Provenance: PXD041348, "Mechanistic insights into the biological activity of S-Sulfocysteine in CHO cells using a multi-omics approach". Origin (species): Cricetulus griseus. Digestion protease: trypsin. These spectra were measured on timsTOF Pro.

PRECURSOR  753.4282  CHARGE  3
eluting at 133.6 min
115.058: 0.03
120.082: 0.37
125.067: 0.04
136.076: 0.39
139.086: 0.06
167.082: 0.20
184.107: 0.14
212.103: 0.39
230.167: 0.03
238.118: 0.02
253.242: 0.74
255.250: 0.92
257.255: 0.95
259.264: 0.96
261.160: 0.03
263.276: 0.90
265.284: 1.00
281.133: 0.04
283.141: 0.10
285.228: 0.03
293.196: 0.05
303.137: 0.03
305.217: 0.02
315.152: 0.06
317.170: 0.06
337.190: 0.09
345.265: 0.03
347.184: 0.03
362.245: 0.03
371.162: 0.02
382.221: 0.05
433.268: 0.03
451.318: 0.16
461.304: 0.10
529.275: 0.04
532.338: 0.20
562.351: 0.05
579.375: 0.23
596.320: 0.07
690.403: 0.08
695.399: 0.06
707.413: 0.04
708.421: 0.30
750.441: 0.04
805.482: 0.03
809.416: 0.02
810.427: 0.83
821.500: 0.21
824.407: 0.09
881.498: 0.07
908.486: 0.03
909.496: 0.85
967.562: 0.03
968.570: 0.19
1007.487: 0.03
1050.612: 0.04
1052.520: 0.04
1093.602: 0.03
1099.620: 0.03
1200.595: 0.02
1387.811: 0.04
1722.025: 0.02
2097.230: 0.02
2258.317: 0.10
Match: (tmtpro)-GVAYDVPNAVFLEQK(tmtpro)
Assignment confidence: very strong, 99%
Other possibilities: none found
Modifications: a TMTpro tag on the N-terminus and a TMTpro tag on K15
Monoisotopic mass: 2257.2604 Da
Matched intensity: 36%
Protein match: Lanosterol 14-alpha demethylase (LOC100762189, G3GXG4)
Species: Cricetulus griseus
Neutral mass: 2257.263 Da
Order not fixed by the main ion series: G1-V2, P7-V10
Peak assignments:
- 451.318: y1
- 579.375: y2
- 708.421: y3
- 821.500: y4
- 968.570: y5
- 461.304: b2
- 532.338: b3
- 695.399: b4
- 810.427: b5
- 909.496: b6
- 562.351: y2-NH3
- 690.403: y3-H2O
- 1050.612: y6-NH3
- 881.498: a6
- 283.141: PNA internal
- 529.275: PNAVF internal
- 120.082: immonium F
- 136.076: immonium Y